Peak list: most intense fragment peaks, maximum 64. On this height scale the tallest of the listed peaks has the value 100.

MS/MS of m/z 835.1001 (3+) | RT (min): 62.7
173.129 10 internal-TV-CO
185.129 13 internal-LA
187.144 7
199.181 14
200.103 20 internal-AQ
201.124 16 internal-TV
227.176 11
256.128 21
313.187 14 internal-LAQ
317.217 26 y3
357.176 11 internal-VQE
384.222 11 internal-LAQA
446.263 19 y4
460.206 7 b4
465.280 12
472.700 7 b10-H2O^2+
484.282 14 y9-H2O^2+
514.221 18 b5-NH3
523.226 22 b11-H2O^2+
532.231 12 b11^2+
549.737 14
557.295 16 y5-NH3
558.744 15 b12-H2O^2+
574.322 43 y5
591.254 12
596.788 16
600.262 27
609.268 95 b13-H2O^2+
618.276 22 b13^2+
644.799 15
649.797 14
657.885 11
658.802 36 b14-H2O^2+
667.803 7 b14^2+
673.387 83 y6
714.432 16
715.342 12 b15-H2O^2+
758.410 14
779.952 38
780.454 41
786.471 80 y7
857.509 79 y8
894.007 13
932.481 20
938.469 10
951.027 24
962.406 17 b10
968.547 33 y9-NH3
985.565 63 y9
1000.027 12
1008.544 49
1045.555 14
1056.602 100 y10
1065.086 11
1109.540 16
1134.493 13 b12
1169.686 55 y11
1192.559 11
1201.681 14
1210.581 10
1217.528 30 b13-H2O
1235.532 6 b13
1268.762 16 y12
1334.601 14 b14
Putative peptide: TN[Deamidated]DKAGDGTTTATVLAQAIVQEGLK
Conf.: 0.95
Mods: deamidation on N2; Calculated mass: 2502.2813 Da; Explained intensity: 68%; Backbone bonds with an ion: 14 of 24; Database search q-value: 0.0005; Protein match: Chaperonin GroEL (groEL, B8H163); Residues: 81-105; Taxon: Caulobacter vibrioides; Observed mass: 2502.278 Da; Residues the ladder does not order: T1-K4, A5-T10, G23-K25

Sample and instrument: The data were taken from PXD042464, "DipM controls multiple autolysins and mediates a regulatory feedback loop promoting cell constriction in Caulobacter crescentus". The sample material stems from Caulobacter vibrioides. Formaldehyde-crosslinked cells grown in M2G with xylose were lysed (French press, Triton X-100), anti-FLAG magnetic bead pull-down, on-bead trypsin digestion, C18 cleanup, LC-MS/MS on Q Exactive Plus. Conditions of this sample: strain: NA1000 derivative; material: cells; extract: anti-FLAG co-immunoprecipitation after formaldehyde crosslinking. Proteins were subjected to digestion with trypsin. Acquired on Q Exactive Plus with HCD.